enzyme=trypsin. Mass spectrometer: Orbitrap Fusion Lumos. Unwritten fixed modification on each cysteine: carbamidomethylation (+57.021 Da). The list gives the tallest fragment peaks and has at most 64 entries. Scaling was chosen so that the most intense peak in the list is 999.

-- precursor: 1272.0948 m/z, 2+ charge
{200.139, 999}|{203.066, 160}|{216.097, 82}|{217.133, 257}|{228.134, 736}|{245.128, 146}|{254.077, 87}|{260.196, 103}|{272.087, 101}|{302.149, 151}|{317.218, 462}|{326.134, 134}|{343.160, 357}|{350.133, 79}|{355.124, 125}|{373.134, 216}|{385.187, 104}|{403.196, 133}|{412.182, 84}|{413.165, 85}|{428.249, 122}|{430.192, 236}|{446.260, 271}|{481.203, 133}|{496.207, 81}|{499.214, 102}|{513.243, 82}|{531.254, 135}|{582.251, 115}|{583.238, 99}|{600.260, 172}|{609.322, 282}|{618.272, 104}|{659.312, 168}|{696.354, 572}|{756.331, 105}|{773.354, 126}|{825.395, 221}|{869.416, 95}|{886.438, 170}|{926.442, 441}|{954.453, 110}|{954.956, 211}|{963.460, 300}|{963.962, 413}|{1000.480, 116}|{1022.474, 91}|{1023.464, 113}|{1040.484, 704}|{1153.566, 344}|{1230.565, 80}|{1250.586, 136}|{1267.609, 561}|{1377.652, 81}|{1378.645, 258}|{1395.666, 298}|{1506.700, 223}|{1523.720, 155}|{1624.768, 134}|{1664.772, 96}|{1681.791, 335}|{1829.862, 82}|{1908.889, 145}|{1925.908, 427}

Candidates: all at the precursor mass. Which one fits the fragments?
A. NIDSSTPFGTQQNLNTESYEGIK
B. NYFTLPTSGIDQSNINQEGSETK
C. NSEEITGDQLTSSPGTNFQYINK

The answer is A.

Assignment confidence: confident
Fragment matches: {"200.139": "a2", "228.134": "b2", "1040.484": "y9", "696.354": "y6", "1267.609": "y11", "317.218": "y3", "926.442": "y8", "1925.908": "y17", "963.962": "y17++ 13C", "343.160": "b3", "1153.566": "y10", "1681.791": "y15", "963.460": "y17++", "1395.666": "y12", "609.322": "y5", "446.260": "y4", "1378.645": "y12-NH3", "217.133": "internal-PF-CO", "430.192": "b4", "1506.700": "y13-NH3", "825.395": "y7", "954.956": "y17-NH3++", "600.260": "b6-H2O", "659.312": "internal-PFGTQQ", "203.066": "internal-DS", "1523.720": "y13", "302.149": "internal-PFG", "245.128": "internal-PF", "1908.889": "y17-NH3", "1250.586": "y11-NH3", "531.254": "internal-PFGTQ", "1624.768": "y14", "326.134": "b3-NH3", "403.196": "internal-TPFG", "428.249": "y4-H2O", "1023.464": "y9-NH3", "954.453": "y17-H2O++", "618.272": "b6", "260.196": "y2", "499.214": "b5-H2O", "1664.772": "y15-NH3", "1022.474": "y9-H2O", "413.165": "b4-NH3", "412.182": "b4-H2O", "216.097": "internal-NT", "1377.652": "y12-H2O", "350.133": "internal-YEG"}